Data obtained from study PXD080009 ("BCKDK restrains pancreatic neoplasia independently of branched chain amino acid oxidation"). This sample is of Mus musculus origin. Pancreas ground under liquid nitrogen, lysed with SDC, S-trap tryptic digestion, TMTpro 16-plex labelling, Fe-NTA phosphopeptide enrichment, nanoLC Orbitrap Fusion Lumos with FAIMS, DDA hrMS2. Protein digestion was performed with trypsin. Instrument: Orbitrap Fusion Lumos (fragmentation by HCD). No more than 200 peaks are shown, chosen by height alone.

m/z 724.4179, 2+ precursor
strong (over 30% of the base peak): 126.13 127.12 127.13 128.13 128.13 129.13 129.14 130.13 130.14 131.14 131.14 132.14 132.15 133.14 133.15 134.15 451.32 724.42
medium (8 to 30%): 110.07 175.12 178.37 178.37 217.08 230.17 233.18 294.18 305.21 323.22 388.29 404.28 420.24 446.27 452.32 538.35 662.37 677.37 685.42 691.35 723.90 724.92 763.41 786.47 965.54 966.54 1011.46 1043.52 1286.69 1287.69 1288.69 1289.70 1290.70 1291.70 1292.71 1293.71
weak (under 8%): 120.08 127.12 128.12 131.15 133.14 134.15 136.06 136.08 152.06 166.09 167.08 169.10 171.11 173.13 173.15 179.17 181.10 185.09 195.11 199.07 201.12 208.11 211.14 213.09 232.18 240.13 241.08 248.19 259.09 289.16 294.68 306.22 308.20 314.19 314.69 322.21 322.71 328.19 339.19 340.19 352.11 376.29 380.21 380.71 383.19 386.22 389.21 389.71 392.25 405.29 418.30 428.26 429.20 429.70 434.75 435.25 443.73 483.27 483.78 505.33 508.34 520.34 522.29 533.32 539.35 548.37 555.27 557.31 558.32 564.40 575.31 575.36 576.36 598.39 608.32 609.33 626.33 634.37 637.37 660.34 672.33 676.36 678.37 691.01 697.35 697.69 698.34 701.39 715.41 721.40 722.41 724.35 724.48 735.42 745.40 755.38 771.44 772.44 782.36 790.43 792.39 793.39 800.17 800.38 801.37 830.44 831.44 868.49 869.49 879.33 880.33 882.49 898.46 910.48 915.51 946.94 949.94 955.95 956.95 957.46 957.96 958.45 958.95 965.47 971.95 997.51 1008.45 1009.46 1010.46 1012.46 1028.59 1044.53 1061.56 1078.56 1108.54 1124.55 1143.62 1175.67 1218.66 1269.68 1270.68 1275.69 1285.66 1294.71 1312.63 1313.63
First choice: [TMTpro]-DLETFSK[TMTpro], 0.98
Modifications: a TMTpro tag on the N-terminus and a TMTpro tag on K7
Elemental formula: C53[13C]14H108N10[15N]4O20
Monoisotopic mass: 1446.8215 Da
Explained intensity: 64%
Bonds covered: 6 of 6
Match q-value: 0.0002
Measured neutral mass: 1446.821 Da
Residues the ladder does not order: none
Fragment annotation: 128.13 (reporter ion), 133.14 (reporter ion), 129.13 (reporter ion), 134.15 (reporter ion), 127.13 (reporter ion), 126.13 (reporter ion), 130.13 (reporter ion), 127.12 (reporter ion), 724.42 (p(2+)), 131.14 (reporter ion), 132.15 (reporter ion), 133.15 (reporter ion), 131.14 (reporter ion), 129.14 (reporter ion), 128.13 (reporter ion), 132.14 (reporter ion), 130.14 (reporter ion), 451.32 (y1), 305.21 (cleaved tag), 420.24 (b1), 662.37 (b3), 538.35 (y2), 724.92 (p(2+) iso1), 763.41 (b4), 685.42 (y3), 786.47 (y4), 452.32 (y1 iso1), 910.48 (b5), 882.49 (a5), 915.51 (y5), 1028.59 (y6), 392.25 (a1), 533.32 (b2), 997.51 (b6), 120.08 (imm. F), 715.41 (p-H2O(2+)), 735.42 (a4), 128.12 (reporter ion), 745.40 (b4-H2O), 306.22 (cleaved tag iso1), 127.12 (reporter ion), 520.34 (y2-H2O), 634.37 (a3), 539.35 (y2 iso1), 131.15 (reporter ion), 133.14 (reporter ion), 134.15 (reporter ion), 505.33 (a2)